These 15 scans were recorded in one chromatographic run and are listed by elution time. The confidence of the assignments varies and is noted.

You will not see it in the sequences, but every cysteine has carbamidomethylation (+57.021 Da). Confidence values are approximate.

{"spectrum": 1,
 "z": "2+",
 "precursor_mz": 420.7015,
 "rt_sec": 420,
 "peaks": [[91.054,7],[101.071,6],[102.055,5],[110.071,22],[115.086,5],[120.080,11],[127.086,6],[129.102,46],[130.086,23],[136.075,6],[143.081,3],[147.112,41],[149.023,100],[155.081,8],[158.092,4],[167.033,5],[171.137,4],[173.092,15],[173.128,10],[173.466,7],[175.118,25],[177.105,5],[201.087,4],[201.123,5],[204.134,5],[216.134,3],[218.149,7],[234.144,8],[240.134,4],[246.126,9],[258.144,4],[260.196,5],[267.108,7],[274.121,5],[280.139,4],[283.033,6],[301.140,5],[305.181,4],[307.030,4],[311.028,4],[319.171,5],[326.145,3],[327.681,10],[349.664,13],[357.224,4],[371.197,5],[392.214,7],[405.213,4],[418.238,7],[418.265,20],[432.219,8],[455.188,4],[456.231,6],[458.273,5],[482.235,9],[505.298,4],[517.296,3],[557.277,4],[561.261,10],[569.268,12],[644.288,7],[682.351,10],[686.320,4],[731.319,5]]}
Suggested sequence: GPETHGSR, probability 90%
Molecular formula: C33H53N13O13 | Monoisotopic mass: 839.3886 Da | Explained intensity: 14% | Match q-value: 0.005 | Residues whose order the peaks leave open: G1-P2, G6-S7
Fragment annotation:
| m/z | ion |
|---|---|
| 102.055 | Imm-E |
| 110.071 | Imm-H |
| 127.086 | a2 |
| 155.081 | b2 |
| 158.092 | y1-NH3 |
| 175.118 | y1 |
| 319.171 | y3 |
| 456.231 | y4 |
| 557.277 | y5 |
| 686.320 | y6 |

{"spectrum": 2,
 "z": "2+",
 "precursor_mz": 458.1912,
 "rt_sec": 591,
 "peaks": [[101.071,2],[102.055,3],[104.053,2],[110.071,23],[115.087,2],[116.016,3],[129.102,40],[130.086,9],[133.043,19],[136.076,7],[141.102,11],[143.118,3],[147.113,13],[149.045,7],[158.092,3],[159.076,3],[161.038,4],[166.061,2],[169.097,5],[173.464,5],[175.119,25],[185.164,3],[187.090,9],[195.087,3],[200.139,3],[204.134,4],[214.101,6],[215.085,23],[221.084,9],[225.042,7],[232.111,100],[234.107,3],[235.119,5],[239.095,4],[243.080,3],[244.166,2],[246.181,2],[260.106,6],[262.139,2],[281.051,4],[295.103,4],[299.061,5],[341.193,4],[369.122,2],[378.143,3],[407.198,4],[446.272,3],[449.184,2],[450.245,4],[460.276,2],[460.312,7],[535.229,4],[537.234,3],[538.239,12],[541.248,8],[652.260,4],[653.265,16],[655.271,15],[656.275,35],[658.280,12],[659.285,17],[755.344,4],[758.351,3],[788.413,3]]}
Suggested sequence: unknown

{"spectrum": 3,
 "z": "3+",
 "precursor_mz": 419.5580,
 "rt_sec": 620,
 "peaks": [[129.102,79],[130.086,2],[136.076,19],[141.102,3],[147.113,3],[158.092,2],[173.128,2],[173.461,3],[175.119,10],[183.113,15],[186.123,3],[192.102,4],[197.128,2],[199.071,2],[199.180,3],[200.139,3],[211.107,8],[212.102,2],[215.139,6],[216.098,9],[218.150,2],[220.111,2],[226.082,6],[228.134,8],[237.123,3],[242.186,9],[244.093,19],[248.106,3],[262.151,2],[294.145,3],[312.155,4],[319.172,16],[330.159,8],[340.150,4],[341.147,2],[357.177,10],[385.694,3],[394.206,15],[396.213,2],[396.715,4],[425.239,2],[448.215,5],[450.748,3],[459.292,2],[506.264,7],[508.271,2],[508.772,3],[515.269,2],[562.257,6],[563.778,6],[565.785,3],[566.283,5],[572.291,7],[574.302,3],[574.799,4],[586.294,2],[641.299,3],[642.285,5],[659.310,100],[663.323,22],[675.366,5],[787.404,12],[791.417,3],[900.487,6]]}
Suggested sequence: LNELKPNEGSR, probability 99%
Molecular formula: C52H89N17O19 | Monoisotopic mass: 1255.6521 Da | Explained intensity: 58% | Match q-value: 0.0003 | Residues whose order the peaks leave open: none
Fragment annotation:
| m/z | ion |
|---|---|
| 158.092 | y1-NH3 |
| 175.119 | y1 |
| 200.139 | a2 |
| 211.107 | b2-NH3 |
| 212.102 | int(PN) |
| 216.098 | y4-NH3^2 |
| 226.082 | int(NE-H2O) |
| 228.134 | b2 |
| 242.186 | int(LK) |
| 244.093 | int(NE) |
| 262.151 | y2 |
| 319.172 | y3 |
| 330.159 | y6^2 |
| 340.150 | b3-NH3 |
| 341.147 | int(PNE) |
| 357.177 | b3 |
| 385.694 | y7-NH3^2 |
| 394.206 | y7^2 |
| 396.715 | b7-NH3^2 |
| 448.215 | y4 |
| 450.748 | y8^2 |
| 506.264 | y9-H2O^2 |
| 515.269 | y9^2 |
| 562.257 | y5 |
| 563.778 | y10-NH3^2 |
| 572.291 | y10^2 |
| 641.299 | y6-H2O |
| 642.285 | y6-NH3 |
| 659.310 | y6 |
| 787.404 | y7 |
| 900.487 | y8 |

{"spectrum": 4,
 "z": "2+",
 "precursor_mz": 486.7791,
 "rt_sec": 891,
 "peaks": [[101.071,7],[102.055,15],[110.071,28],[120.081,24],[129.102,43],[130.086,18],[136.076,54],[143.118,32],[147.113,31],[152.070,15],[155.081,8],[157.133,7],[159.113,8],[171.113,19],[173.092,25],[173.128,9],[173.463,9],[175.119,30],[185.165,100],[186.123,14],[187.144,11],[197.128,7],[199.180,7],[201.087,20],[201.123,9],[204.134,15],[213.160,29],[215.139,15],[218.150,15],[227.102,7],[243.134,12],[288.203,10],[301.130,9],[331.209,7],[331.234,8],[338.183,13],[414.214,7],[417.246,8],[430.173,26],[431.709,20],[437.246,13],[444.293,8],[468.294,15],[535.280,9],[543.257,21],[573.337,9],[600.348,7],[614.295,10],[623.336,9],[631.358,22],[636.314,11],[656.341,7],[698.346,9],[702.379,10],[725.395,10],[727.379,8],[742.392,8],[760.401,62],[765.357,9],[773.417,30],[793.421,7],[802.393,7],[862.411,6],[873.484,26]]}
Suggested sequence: VLEYHIAK, probability 99%
Molecular formula: C46H73N11O12 | Monoisotopic mass: 971.5440 Da | Explained intensity: 54% | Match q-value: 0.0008 | Residues whose order the peaks leave open: none
Fragment annotation:
| m/z | ion |
|---|---|
| 102.055 | Imm-E |
| 110.071 | Imm-H |
| 129.102 | y1-H2O |
| 130.086 | y1-NH3 |
| 136.076 | Imm-Y |
| 147.113 | y1 |
| 185.165 | a2 |
| 201.123 | y2-NH3 |
| 213.160 | b2 |
| 215.139 | int(LE-CO) |
| 218.150 | y2 |
| 243.134 | int(LE) |
| 301.130 | int(YH) |
| 331.234 | y3 |
| 414.214 | int(YHI) |
| 430.173 | int(EYH) |
| 437.246 | y7^2 |
| 468.294 | y4 |
| 543.257 | int(LEYH) |
| 631.358 | y5 |
| 742.392 | y6-H2O |
| 760.401 | y6 |
| 873.484 | y7 |

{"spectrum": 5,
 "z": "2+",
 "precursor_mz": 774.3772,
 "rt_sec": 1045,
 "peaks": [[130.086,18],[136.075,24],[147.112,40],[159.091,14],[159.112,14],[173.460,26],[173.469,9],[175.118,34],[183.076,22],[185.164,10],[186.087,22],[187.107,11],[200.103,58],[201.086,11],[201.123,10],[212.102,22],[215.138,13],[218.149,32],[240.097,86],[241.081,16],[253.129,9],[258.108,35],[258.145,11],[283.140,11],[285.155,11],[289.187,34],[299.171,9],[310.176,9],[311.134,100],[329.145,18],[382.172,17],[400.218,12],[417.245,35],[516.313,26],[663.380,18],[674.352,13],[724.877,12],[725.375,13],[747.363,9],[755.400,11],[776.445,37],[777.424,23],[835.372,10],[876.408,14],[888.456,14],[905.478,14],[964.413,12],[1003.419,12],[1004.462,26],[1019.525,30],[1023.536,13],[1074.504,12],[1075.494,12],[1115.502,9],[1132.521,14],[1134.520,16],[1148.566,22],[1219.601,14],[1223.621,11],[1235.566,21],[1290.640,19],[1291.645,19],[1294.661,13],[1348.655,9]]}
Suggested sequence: EQAAENQNFVQAAK, probability 99%
Molecular formula: C65H102N20O24 | Monoisotopic mass: 1546.7376 Da | Explained intensity: 58% | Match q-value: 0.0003 | Residues whose order the peaks leave open: E1-Q2
Fragment annotation:
| m/z | ion |
|---|---|
| 130.086 | y1-NH3 |
| 147.112 | y1 |
| 183.076 | int(AE-H2O) |
| 200.103 | int(QA) |
| 201.086 | int(AE) |
| 201.123 | y2-NH3 |
| 218.149 | y2 |
| 240.097 | b2-H2O |
| 241.081 | b2-NH3 |
| 258.108 | b2 |
| 289.187 | y3 |
| 299.171 | int(VQA) |
| 311.134 | b3-H2O |
| 329.145 | b3 |
| 382.172 | b4-H2O |
| 400.218 | y4-NH3 |
| 417.245 | y4 |
| 516.313 | y5 |
| 663.380 | y6 |
| 777.424 | y7 |
| 888.456 | y8-NH3 |
| 905.478 | y8 |
| 1019.525 | y9 |
| 1148.566 | y10 |
| 1219.601 | y11 |
| 1290.640 | y12 |
| 1291.645 | y12 13C |

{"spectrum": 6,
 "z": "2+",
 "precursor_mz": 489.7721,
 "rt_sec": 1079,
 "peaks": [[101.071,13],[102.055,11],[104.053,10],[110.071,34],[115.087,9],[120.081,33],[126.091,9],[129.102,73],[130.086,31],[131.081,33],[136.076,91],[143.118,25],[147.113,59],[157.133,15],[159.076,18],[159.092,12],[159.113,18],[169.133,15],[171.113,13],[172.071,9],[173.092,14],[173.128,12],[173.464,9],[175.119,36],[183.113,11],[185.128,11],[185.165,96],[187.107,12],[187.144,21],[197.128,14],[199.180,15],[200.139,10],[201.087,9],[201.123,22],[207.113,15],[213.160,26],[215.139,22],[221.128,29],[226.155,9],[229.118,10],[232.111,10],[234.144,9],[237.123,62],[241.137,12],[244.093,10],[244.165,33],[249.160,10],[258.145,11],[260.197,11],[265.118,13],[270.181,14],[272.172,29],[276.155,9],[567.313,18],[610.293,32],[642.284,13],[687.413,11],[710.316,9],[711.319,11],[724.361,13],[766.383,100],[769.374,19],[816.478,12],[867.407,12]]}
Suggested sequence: VIGVSQYGR, probability 90%
Molecular formula: C43H71N13O13 | Monoisotopic mass: 977.5294 Da | Explained intensity: 30% | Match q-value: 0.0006 | Residues whose order the peaks leave open: V1-I2, S5-G8
Fragment annotation:
| m/z | ion |
|---|---|
| 101.071 | Imm-Q |
| 136.076 | Imm-Y |
| 175.119 | y1 |
| 185.165 | a2 |
| 213.160 | b2 |
| 270.181 | b3 |
| 567.313 | b6-NH3 |
| 610.293 | y5 |
| 766.383 | y7 |

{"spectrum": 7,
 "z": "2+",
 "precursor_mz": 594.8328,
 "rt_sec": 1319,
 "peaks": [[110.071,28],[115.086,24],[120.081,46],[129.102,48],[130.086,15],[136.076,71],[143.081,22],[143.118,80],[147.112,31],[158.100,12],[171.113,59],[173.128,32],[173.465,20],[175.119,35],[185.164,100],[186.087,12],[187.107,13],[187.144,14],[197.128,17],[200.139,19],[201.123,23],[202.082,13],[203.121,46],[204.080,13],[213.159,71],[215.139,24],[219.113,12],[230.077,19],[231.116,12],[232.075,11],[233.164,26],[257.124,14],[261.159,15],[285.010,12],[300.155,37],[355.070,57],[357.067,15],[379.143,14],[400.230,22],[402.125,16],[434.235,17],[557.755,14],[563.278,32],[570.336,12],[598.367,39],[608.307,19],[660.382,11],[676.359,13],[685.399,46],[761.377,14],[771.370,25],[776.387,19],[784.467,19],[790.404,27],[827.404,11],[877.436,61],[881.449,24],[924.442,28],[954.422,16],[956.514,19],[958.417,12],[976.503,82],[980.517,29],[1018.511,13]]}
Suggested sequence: VIVSNIEGTTR, probability 99%
Molecular formula: C50H89N15O18 | Monoisotopic mass: 1187.6510 Da | Explained intensity: 27% | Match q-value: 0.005 | Residues whose order the peaks leave open: V1-I2, G8-T10
Fragment annotation:
| m/z | ion |
|---|---|
| 175.119 | y1 |
| 185.164 | a2 |
| 213.159 | b2 |
| 300.155 | int(IEG) |
| 434.235 | y4 |
| 563.278 | y5 |
| 676.359 | y6 |
| 790.404 | y7 |
| 877.436 | y8 |
| 976.503 | y9 |
Probably mixed in: NDGDVSPAAALR [z=2] - b2 230.077, b4 402.125, y6 598.367, y7 685.399, y8 784.467, y10 956.514

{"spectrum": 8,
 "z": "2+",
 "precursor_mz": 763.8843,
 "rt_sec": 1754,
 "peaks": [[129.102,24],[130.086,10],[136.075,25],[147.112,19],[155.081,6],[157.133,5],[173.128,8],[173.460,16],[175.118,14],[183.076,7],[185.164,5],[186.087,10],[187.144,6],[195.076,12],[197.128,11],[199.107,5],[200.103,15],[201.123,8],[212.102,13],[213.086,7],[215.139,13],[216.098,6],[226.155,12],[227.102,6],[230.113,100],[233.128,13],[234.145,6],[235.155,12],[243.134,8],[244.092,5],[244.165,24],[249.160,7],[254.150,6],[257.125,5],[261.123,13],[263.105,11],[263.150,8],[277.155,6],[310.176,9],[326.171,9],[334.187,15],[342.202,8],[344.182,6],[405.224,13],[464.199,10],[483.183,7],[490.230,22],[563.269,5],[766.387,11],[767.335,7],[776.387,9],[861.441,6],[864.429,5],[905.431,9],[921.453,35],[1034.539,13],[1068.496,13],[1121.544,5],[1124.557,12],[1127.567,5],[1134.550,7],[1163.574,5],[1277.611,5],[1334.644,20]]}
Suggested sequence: no peptide assigned

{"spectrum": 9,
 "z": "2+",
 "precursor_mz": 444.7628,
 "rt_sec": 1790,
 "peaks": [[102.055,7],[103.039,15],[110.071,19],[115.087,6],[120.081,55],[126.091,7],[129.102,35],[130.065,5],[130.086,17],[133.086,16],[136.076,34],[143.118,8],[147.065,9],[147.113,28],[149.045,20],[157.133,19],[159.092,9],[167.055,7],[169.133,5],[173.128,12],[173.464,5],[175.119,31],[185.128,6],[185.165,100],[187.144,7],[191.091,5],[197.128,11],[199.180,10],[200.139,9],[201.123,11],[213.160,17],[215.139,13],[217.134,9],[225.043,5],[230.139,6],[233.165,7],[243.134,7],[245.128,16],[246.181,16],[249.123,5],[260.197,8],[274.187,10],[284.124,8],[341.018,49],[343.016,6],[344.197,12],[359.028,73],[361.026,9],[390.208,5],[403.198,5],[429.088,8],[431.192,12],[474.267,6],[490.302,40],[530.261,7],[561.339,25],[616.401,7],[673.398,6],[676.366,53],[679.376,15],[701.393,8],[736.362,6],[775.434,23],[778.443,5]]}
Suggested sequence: IVDAPFVK, probability 99%
Molecular formula: C43H69N9O11 | Monoisotopic mass: 887.5117 Da | Explained intensity: 43% | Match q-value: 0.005 | Residues whose order the peaks leave open: P5-F6
Fragment annotation:
| m/z | ion |
|---|---|
| 120.081 | Imm-F |
| 129.102 | y1-H2O |
| 130.086 | y1-NH3 |
| 147.113 | y1 |
| 185.165 | a2 |
| 213.160 | b2 |
| 246.181 | y2 |
| 284.124 | int(DAP) |
| 344.197 | int(PFV) |
| 431.192 | int(DAPF) |
| 490.302 | y4 |
| 561.339 | y5 |
| 676.366 | y6 |
| 775.434 | y7 |

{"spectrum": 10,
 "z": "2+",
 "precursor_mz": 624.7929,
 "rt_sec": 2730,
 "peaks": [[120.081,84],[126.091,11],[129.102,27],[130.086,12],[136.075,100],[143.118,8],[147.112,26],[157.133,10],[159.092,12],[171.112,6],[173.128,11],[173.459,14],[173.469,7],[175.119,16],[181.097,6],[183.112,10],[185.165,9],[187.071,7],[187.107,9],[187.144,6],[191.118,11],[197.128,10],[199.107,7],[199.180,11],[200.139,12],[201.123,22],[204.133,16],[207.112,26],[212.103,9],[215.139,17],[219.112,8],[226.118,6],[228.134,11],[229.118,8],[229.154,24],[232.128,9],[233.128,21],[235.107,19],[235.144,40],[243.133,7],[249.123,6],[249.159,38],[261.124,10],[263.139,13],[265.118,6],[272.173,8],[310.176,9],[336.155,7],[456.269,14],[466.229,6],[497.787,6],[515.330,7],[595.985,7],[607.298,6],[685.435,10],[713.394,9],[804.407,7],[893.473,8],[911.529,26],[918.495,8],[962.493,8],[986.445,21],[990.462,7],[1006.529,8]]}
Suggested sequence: YVYEIDGFDK, probability 90%
Molecular formula: C59H81N11O19 | Monoisotopic mass: 1247.5710 Da | Explained intensity: 35% | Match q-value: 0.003 | Residues whose order the peaks leave open: Y1-V2, Y3-D6, G7-D9
Fragment annotation:
| m/z | ion |
|---|---|
| 120.081 | Imm-F |
| 129.102 | y1-H2O |
| 130.086 | y1-NH3 |
| 136.075 | Imm-Y |
| 147.112 | y1 |
| 235.144 | a2 |
| 263.139 | b2 |
| 466.229 | y4 |
| 986.445 | y8 |

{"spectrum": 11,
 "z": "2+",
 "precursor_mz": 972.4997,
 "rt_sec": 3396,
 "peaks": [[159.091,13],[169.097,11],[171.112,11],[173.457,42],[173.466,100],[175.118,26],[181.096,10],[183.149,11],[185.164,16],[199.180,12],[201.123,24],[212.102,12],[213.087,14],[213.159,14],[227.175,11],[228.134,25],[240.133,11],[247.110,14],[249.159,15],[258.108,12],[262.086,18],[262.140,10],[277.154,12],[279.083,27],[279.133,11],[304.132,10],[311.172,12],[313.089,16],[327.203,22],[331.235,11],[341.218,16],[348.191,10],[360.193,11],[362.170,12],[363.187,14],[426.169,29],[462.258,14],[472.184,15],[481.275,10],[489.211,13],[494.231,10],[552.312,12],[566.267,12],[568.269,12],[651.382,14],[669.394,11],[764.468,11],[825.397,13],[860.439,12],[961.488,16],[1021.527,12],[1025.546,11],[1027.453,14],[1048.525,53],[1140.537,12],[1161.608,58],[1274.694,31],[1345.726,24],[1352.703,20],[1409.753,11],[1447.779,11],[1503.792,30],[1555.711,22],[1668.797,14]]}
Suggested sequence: no confident match

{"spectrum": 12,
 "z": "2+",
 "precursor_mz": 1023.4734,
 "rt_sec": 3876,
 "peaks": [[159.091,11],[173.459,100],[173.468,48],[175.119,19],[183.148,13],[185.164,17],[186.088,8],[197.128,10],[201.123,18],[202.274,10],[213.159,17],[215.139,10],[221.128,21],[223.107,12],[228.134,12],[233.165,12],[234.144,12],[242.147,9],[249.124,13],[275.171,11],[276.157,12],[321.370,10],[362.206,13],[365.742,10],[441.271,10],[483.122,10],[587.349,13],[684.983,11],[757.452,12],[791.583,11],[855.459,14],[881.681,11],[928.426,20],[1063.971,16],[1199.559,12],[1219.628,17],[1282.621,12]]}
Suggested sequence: unknown

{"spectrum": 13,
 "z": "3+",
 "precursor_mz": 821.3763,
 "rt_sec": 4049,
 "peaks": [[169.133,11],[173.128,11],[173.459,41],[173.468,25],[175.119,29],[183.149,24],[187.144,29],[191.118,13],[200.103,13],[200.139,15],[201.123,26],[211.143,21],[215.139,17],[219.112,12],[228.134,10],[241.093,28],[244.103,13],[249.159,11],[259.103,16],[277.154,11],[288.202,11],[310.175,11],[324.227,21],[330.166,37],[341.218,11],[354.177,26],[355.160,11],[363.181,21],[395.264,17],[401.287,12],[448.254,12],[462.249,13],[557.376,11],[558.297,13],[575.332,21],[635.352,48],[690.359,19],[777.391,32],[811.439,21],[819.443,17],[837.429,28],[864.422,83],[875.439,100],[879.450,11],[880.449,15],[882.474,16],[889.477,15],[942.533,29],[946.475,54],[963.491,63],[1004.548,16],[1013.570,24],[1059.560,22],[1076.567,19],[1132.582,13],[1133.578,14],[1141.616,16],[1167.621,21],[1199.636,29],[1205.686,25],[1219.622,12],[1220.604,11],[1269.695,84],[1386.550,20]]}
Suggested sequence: AASNESFGYNTDEIVSSDIVGMR, probability 90%
Molecular formula: C103H160N28O40S | Monoisotopic mass: 2461.1067 Da | Explained intensity: 21% | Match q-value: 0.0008 | Residues whose order the peaks leave open: A1-E13, G21-M22
Fragment annotation:
| m/z | ion |
|---|---|
| 175.119 | y1 |
| 363.181 | y3 |
| 462.249 | y4 |
| 575.332 | y5 |
| 690.359 | y6 |
| 777.391 | y7 |
| 864.422 | y8 |
| 963.491 | y9 |
| 1076.567 | y10 |
| 1386.550 | b13 |
Probably mixed in: TLDLGEAGDNVGVLLR [z=2] - b2 215.139, y2 288.202, b3 330.166, y3 401.287, y5 557.376, y9 942.533, y10 1013.570, y12 1199.636

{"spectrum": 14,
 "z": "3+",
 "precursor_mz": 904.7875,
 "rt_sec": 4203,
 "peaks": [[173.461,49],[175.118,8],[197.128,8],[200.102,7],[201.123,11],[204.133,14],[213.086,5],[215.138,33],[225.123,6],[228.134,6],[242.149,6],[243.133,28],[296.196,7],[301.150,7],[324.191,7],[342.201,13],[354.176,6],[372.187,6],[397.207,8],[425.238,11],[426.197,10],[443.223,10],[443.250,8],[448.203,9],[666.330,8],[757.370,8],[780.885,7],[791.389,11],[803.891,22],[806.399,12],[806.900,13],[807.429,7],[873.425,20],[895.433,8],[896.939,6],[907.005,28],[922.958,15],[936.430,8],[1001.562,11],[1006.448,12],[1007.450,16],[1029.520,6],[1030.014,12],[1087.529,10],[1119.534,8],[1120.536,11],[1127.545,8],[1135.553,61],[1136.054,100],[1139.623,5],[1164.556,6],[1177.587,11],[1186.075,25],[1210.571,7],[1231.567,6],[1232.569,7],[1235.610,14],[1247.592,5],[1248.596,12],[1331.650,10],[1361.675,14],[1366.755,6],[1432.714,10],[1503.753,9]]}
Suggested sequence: ELVTPDNVVWIDGSEEQIEDLRR, probability 90%
Molecular formula: C117H186N32O42 | Monoisotopic mass: 2711.3402 Da | Explained intensity: 46% | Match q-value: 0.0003 | Residues whose order the peaks leave open: E1-L2, P5-D6, N7-V8, W10-D12, G13-R22
Fragment annotation:
| m/z | ion |
|---|---|
| 175.118 | y1 |
| 215.138 | a2 |
| 225.123 | b2-H2O |
| 243.133 | b2 |
| 324.191 | b3-H2O |
| 342.201 | b3 |
| 425.238 | b4-H2O |
| 426.197 | int(PDNV) |
| 443.250 | b4 |
| 666.330 | y11^2 |
| 873.425 | y14^2 |
| 922.958 | y15^2 |
| 1029.520 | y17^2 |
| 1030.014 | y17^2 13C |
| 1135.553 | y19^2 |
| 1136.054 | y19^2 13C |
| 1186.075 | y20^2 |
| 1235.610 | y21^2 |
| 1331.650 | y11 |

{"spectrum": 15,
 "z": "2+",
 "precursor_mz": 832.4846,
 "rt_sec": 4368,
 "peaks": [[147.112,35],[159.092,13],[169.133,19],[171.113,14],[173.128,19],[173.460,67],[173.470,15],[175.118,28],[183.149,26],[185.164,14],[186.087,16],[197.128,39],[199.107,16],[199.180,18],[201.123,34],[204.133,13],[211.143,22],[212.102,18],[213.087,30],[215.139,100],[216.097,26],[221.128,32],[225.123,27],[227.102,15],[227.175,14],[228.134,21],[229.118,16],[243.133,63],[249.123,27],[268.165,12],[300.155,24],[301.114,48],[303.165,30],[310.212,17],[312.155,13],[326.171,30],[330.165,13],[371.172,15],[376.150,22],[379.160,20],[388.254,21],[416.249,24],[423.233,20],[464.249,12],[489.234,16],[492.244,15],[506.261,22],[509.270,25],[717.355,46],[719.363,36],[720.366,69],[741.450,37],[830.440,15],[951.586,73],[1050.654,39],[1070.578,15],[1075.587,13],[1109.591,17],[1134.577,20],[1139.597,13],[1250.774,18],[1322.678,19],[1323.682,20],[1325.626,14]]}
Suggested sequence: ANDITVVPIPVIIGDK, probability 90%
Molecular formula: C76H130N18O23 | Monoisotopic mass: 1662.9556 Da | Explained intensity: 16% | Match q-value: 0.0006 | Residues whose order the peaks leave open: A1-N2, T5-V6, P8-I9, P10-D15
Fragment annotation:
| m/z | ion |
|---|---|
| 147.112 | y1 |
| 186.087 | b2 |
| 301.114 | b3 |
| 741.450 | y7 |
| 951.586 | y9 |
| 1050.654 | y10 |
| 1250.774 | y12 |

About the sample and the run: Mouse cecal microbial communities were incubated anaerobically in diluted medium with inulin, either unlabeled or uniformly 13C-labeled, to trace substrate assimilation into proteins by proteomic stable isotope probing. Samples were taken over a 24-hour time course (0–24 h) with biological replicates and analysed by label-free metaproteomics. The protease here was trypsin. The mass spectrometer used was Orbitrap Fusion, with HCD as the fragmentation method.